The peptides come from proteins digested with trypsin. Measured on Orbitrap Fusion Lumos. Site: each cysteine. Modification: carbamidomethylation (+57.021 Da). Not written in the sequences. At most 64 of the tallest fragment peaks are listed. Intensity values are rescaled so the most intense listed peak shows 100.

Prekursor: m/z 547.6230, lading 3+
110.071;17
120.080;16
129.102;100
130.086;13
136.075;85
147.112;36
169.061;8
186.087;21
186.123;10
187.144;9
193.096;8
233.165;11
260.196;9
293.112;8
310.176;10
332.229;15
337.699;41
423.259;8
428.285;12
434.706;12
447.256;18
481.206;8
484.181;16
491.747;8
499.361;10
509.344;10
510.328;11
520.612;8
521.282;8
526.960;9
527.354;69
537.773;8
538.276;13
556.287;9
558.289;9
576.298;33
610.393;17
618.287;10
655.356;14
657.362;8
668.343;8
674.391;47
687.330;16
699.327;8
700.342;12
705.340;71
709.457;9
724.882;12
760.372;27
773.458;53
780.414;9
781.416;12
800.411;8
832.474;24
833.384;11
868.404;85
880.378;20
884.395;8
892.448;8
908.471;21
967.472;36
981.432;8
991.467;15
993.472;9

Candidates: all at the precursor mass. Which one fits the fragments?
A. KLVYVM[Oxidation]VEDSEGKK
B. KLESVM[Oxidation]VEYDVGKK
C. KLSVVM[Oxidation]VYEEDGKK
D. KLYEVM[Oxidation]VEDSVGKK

Best fit: C

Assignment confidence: 0.99
Marked peaks: y1 147.11, y3 332.23, y4 447.26, y5 576.30, y6 705.34, y7 868.40, y7²⁺ 434.71, y8 967.47, y12²⁺ 700.34, b4 428.29, b5 527.35, b6 674.39, b6²⁺ 337.70, b7 773.46, y1-H2O 129.10, y1-NH3 130.09, y5-H2O 558.29, y6-H2O 687.33, y12-CH4SO²⁺ 668.34, b5-H2O 509.34, b5-NH3 510.33, b6-CH4SO 610.39, b6-NH3 657.36, b7-CH4SO 709.46, a5 499.36, int. GK 186.12, int. YE 293.11, imm Y 136.08